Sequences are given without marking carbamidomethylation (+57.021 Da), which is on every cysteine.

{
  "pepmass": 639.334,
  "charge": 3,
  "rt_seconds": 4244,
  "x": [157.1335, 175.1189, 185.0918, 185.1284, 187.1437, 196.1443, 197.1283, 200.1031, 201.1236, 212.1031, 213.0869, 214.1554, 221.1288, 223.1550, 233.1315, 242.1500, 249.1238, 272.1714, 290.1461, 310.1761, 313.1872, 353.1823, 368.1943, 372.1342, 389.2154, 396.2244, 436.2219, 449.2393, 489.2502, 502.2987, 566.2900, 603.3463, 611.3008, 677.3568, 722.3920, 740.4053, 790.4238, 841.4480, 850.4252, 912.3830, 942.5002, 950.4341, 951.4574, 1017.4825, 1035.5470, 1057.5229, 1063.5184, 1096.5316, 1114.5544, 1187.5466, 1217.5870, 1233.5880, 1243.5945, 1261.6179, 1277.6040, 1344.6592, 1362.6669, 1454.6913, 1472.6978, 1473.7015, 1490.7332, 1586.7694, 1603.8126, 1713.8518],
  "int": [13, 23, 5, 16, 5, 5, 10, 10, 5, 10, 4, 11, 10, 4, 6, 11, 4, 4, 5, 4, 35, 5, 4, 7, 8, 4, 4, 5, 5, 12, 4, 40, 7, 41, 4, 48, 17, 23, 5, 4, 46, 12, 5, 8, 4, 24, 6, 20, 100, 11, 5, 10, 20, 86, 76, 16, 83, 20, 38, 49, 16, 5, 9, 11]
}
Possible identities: {"LAQIQTFGDTTHTLVDR": "99%"}
Mods: none | Intensity explained: 66% | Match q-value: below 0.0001 | Source protein: 4-hydroxyphenylpyruvate dioxygenase (g.34381, A0A1B6G1S6) | Location: 133-149 | Observed mass: 1914.980 Da | Residues the ladder does not order: L1-A2
Peak assignments: y10 at 1114.55, y11 at 1261.62, y12 at 1362.67, y13-NH3 at 1473.70, y6 at 740.41, y8 at 942.50, y5 at 603.35, b3 at 313.19, y9 at 1057.52, y7 at 841.45, y1 at 175.12, y10-H2O at 1096.53, y12-H2O at 1344.66, b2 at 185.13, y13 at 1490.73, a2 at 157.13, y4 at 502.30, int. QI at 242.15, y15-H2O at 1713.85, int. QI-CO at 214.16, int. AQ at 200.10, int. TF-CO at 221.13, y14 at 1603.81, y3 at 389.22, y2 at 290.15, y14-NH3 at 1586.77, int. TF at 249.12, y6-H2O at 722.39

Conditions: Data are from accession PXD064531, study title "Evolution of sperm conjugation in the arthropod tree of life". Recorded for this sample: organism: Cuerna striata; material: spermatostyles (pooled from several males); extract: SDS-PAGE gel slice, in-gel tryptic digest; fraction: gel slice 3. Cleaved with trypsin. The mass spectrometer was Orbitrap Fusion Lumos.